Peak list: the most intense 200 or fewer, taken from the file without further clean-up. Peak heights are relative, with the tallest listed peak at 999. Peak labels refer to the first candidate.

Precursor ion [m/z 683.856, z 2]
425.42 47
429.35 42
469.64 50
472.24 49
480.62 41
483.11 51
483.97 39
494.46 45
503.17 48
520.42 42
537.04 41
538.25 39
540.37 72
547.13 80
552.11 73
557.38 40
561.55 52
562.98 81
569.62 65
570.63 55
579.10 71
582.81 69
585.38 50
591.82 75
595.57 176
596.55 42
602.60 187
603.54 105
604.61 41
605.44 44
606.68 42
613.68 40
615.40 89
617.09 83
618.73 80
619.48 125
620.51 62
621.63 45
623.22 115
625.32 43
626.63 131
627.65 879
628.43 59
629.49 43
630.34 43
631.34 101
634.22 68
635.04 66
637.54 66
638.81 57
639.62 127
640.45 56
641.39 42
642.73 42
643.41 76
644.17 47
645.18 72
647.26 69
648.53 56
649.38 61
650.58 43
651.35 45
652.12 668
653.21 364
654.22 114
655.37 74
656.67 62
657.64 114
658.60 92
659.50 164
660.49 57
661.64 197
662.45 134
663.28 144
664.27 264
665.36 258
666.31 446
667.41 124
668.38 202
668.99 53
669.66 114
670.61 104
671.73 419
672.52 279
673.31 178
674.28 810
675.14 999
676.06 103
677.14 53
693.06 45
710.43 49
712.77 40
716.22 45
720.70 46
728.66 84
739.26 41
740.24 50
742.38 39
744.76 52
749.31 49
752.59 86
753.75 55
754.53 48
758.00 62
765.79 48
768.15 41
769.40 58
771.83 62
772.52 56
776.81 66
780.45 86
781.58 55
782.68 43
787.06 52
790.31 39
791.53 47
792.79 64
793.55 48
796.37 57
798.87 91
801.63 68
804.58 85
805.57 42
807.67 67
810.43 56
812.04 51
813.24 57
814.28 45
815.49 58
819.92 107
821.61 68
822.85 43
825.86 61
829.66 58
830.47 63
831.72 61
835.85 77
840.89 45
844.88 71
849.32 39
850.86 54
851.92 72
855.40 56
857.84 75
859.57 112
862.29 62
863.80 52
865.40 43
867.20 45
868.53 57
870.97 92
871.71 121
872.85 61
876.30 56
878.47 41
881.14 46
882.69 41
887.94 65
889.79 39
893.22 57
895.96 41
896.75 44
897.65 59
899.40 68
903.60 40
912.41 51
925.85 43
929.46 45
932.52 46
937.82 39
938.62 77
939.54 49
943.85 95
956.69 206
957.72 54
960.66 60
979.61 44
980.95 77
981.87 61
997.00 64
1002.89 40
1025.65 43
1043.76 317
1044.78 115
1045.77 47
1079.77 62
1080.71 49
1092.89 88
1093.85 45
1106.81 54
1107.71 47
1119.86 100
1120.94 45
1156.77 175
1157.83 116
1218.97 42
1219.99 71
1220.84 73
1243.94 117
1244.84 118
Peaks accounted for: 639.62 (y5), 752.59 (y6 +I), 956.69 (y8 +GM[+15.9949]), 1043.76 (y9 +S), 1156.77 (y10 +I), 627.65 (y11++ +P), 615.40 (b6), 728.66 (b7 +I), 943.85 (b9 +SQ), 1106.81 (b10 +Y), 1220.84 (b11 +N), 675.14 (prec-H2O++), 640.45 (y5 M+1), 753.75 (y6 M+1), 957.72 (y8 M+1), 1044.78 (y9 M+1), 1107.71 (b10 M+1), 1157.83 (y10 M+1)
Top candidate: IPISGM[+15.9949]ISQYNK
Conf.: 0.99
Share of listed intensity explained: 19% | Cleavages seen: 9 of 11 | From protein: Enoyl reductase (ER) domain-containing protein (SELMODRAFT_75268, D8QQE3) | Location: 251-262 | Species: Selaginella moellendorffii | Measured neutral mass: 1365.697 Da | Order taken from the database: G5-M6, S8-Q9

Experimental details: This sample is of Selaginella moellendorffii origin. Conditions of this sample: run type: fraction series; material: green tissue; extract: native protein extract, size exclusion chromatography; fraction: SEC fraction 23. Digestion: trypsin. These spectra were measured on Orbitrap Fusion Lumos. Expect fragment mass errors of up to 0.5 m/z.